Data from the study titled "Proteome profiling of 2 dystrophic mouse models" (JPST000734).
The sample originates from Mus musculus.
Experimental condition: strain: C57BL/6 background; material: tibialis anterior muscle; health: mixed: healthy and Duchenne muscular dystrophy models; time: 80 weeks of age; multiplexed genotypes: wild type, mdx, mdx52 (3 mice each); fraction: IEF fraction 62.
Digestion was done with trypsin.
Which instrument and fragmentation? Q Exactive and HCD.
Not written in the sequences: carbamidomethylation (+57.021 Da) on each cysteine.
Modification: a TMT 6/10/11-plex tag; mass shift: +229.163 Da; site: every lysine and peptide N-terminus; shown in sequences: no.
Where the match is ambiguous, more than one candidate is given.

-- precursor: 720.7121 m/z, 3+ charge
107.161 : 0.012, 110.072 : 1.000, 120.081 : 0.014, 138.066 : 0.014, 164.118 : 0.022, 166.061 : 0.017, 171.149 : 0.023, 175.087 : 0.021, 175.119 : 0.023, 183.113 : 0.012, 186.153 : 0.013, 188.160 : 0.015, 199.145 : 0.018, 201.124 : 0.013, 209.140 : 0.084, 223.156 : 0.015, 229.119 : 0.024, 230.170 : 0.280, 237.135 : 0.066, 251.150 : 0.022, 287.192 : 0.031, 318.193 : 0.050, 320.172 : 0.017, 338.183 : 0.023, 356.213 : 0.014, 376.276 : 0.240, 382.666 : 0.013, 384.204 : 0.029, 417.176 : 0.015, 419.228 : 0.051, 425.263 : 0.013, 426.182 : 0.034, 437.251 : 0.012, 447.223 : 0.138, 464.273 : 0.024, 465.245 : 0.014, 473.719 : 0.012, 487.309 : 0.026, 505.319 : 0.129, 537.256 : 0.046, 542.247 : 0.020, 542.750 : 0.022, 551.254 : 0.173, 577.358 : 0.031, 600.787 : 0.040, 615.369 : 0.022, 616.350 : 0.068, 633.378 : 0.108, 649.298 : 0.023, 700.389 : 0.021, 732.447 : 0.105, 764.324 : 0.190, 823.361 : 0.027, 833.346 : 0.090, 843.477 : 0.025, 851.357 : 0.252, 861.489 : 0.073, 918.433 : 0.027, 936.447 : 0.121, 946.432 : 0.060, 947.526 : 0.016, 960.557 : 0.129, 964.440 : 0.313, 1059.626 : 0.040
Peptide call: GCW(ox)DSIHVVEVQEK
Posterior probability: 90%
Mods: oxidation on W3
Formula: C89[13C]8H152N22[15N]2O29S
Monoisotopic mass: 2159.1087 Da
Explained intensity: 89%
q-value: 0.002
Organism: Mus musculus
Order not shown by the fragments: none
Fragment ions:
ion	m/z
Imm-H	110.072
int. VV-CO	171.149
int. SI-H2O	183.113
int. VV	199.145
int. SI	201.124
int. HV-CO	209.140
int. IH-CO	223.156
int. VE	229.119
whole tag	230.170
int. HV	237.135
int. IH	251.150
b1	287.192
int. SIH-H2O	320.172
int. SIH	338.183
y1	376.276
a2	419.228
int. SIHV	437.251
b2	447.223
int. HVVE	465.245
y2-H2O	487.309
y2	505.319
b7-H2O^2+	542.247
b7-H2O^2+ isotope	542.750
b7^2+	551.254
b8^2+	600.787
y3-H2O	615.369
y3-NH3	616.350
y3	633.378
b3	649.298
y4	732.447
b4	764.324
a5	823.361
b5-H2O	833.346
y5-H2O	843.477
b5	851.357
y5	861.489
a6	936.447
b6-H2O	946.432
y6	960.557
b6	964.440
y7	1059.626